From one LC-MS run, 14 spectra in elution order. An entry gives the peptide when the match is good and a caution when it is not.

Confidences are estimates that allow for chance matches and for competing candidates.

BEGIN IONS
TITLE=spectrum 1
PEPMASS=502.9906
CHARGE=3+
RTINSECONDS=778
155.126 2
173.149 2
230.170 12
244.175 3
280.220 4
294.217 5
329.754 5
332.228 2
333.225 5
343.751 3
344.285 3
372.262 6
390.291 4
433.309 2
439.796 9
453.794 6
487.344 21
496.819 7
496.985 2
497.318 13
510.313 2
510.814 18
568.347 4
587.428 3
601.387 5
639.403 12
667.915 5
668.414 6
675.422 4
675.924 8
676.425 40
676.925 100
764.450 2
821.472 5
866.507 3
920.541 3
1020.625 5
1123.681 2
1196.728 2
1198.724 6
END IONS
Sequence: no confident match

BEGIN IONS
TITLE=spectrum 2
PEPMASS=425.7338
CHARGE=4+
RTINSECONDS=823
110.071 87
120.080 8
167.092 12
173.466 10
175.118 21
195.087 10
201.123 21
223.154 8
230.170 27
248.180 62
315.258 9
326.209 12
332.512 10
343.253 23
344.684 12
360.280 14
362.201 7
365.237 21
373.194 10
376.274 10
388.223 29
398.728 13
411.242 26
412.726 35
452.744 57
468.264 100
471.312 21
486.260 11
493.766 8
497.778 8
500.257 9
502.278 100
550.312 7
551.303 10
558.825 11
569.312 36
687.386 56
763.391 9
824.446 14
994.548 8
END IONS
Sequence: unassigned

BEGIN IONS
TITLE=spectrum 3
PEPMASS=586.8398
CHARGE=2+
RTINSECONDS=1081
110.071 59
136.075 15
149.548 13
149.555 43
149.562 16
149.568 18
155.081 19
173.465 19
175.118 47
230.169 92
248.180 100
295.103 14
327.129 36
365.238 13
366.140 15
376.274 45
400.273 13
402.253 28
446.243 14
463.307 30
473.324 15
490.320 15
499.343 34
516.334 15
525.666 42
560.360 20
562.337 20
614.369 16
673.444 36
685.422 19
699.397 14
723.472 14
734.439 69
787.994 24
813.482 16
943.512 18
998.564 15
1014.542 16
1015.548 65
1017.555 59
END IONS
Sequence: (+229.16)-GIVWQGQR
Confidence in the match: 0.75
Alternative assignments: none in contention
Peak annotations: y1 = 175.118, cleaved tag = 230.169, b2 = 400.273, b3 = 499.343, b4 = 685.422, b5 = 813.482, b7 = 998.564

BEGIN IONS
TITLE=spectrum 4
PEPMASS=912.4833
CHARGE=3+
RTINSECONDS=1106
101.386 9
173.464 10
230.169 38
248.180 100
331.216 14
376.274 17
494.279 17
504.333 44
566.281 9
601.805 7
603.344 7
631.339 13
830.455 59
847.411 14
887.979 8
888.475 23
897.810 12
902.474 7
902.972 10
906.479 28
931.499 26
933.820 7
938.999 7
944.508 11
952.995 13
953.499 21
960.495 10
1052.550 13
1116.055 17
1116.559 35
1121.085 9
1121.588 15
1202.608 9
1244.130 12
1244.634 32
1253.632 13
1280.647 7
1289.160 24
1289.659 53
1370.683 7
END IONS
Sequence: no confident match

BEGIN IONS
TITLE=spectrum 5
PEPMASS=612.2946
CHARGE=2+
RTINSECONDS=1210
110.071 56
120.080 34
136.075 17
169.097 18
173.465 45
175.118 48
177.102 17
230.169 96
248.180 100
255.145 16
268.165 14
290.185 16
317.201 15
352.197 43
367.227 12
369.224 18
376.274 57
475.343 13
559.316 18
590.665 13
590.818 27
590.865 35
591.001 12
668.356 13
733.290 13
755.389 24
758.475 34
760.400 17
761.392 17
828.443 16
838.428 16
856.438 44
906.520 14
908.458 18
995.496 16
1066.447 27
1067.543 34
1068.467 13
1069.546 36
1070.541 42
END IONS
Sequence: (+229.16)-WC(+57.02)ALC(+57.02)ER
Confidence in the match: 0.55
Alternative assignments: none in contention
Peak annotations: y1 = 175.118, cleaved tag = 230.169, b4 = 760.400

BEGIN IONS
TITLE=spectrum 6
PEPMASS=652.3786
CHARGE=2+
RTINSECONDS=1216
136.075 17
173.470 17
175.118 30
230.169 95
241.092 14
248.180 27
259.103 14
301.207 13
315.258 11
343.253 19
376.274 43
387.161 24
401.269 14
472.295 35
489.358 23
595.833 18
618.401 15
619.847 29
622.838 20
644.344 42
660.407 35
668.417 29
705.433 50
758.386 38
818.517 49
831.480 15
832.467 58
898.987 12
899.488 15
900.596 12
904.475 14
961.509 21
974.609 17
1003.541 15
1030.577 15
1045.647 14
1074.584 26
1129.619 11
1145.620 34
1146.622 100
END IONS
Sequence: (+229.16)-LEPVYQAVR
Confidence in the match: 0.85
Alternative assignments: none in contention
PTMs: a TMT 6/10/11-plex tag on the N-terminus | Calculated monoisotopic mass: 1302.7499 Da
Peak annotations: Y immonium = 136.075, y1 = 175.118, cleaved tag = 230.169, a1 = 315.258, b1 = 343.253, b2 = 472.295, b4 = 668.417, b5 = 831.480, y7 = 832.467, y8 = 961.509, b7 = 1030.577

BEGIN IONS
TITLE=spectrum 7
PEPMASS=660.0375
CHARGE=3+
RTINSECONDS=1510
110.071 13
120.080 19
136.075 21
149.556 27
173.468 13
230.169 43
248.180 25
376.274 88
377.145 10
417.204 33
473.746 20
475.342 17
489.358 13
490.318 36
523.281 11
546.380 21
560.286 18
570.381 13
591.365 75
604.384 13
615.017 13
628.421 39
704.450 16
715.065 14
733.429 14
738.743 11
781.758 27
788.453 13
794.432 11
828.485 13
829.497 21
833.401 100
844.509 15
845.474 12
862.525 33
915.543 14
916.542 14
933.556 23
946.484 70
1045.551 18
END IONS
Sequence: no peptide assigned

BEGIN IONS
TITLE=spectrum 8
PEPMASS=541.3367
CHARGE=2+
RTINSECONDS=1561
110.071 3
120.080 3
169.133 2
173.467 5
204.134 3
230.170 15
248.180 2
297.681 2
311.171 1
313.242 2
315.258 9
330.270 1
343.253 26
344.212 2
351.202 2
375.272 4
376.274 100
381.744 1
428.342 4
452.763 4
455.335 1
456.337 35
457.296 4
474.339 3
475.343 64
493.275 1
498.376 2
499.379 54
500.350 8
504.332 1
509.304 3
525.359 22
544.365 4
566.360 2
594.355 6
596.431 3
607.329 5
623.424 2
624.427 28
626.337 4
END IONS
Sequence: no confident match

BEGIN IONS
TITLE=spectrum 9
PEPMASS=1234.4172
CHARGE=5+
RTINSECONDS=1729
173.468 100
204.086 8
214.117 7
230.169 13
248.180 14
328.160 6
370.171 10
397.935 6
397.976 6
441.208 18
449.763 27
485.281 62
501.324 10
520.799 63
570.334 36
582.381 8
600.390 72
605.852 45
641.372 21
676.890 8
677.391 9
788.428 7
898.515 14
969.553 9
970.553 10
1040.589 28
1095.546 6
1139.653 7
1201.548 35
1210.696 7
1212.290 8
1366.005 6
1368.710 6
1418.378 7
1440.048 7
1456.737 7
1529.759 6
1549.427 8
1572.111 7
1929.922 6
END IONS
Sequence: no reliable match

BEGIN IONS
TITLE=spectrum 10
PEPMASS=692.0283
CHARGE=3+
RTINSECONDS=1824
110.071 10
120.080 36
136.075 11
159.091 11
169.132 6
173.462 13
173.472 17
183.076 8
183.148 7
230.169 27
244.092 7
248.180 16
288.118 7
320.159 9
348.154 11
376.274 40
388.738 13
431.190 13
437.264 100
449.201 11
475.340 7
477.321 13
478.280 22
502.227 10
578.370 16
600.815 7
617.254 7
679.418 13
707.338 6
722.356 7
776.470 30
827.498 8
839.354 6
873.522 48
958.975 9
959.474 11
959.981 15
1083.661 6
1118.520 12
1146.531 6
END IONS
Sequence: (+42.01)-SAFTADLQDPLPPTTTK(+229.16)
Confidence in the match: 0.90
Alternative assignments: none in contention
PTMs: acetylation on the N-terminus and a TMT 6/10/11-plex tag on K17 | Calculated monoisotopic mass: 2073.0833 Da
Peak annotations: F immonium = 120.080, b2-H2O = 183.076, cleaved tag = 230.169, int(QD) = 244.092, int(TAD) = 288.118, a3 = 320.159, b3 = 348.154, y1 = 376.274, y5++ = 388.738, b4-H2O = 431.190, y6++ = 437.264, b4 = 449.201, y2 = 477.321, b5-H2O = 502.227, y3 = 578.370, b6-H2O = 617.254, y4 = 679.418, y5 = 776.470, y6 = 873.522, y8 = 1083.661

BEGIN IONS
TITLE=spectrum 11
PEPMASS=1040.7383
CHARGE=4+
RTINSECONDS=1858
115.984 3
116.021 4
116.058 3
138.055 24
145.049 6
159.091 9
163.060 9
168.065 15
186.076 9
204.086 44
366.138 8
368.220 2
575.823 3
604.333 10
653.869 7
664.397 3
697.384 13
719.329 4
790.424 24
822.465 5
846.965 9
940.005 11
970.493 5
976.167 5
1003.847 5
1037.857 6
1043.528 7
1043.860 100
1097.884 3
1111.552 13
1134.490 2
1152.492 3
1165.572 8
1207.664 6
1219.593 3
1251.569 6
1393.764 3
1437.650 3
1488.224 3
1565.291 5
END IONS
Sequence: no confident match

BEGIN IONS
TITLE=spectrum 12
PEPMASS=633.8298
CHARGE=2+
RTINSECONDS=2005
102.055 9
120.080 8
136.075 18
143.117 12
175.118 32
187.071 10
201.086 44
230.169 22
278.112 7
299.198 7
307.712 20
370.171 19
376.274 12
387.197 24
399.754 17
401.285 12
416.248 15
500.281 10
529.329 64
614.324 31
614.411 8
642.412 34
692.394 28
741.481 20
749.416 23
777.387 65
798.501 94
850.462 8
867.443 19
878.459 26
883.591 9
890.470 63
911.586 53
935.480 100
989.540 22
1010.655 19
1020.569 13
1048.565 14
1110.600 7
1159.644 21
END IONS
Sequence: (+229.16)-WLYGEGLEA
Confidence in the match: 0.90
Alternative assignments: none in contention
PTMs: a TMT 6/10/11-plex tag on the N-terminus | Calculated monoisotopic mass: 1265.6495 Da
Peak annotations: E immonium = 102.055, Y immonium = 136.075, y2-H2O = 201.086, cleaved tag = 230.169, b1 = 416.248, b2 = 529.329, b3 = 692.394, b4 = 749.416, a5 = 850.462, b5 = 878.459, b6 = 935.480, a7 = 1020.569, b7 = 1048.565

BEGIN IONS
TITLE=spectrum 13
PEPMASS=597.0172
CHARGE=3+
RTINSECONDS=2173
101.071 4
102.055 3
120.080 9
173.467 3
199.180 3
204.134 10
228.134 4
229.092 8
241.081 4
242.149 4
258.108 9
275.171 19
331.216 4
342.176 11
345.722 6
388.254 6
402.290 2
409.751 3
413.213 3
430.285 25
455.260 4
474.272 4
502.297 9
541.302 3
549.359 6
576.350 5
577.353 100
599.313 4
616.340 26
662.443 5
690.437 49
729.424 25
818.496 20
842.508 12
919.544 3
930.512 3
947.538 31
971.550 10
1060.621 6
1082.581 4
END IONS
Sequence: unidentified

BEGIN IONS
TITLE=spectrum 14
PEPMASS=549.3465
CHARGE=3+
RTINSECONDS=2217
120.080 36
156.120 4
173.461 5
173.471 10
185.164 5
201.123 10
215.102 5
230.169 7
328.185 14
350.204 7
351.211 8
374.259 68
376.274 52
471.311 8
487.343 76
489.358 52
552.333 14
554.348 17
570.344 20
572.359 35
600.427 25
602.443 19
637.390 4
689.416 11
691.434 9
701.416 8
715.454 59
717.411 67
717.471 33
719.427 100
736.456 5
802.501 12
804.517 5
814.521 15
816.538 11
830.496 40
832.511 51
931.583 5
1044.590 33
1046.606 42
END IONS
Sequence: unidentified
Some peaks fit a peptide that may have been co-isolated: (+229.16)-AGLTFLVDLIK(+229.16) (3+, m/z 550.02): y1 = 376.274, b3 = 471.311, y2 = 489.358, b4 = 572.359, y3 = 602.443, y4 = 717.471, b5 = 719.427, y5 = 816.538, b6 = 832.511, b7 = 931.583, b8 = 1046.606

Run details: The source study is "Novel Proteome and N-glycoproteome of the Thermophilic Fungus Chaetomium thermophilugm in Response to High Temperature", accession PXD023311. The specimen is from Thermochaetoides thermophila. Recorded for this sample: strain: CGMCC 3.17990; material: mycelium; medium: CCM medium; time: 3 days growth; temperature: 30, 50 and 55 °C mixed in one TMT set; fraction: 11. Proteolytic enzyme: trypsin. Instrument = Q Exactive Plus; fragmentation = HCD.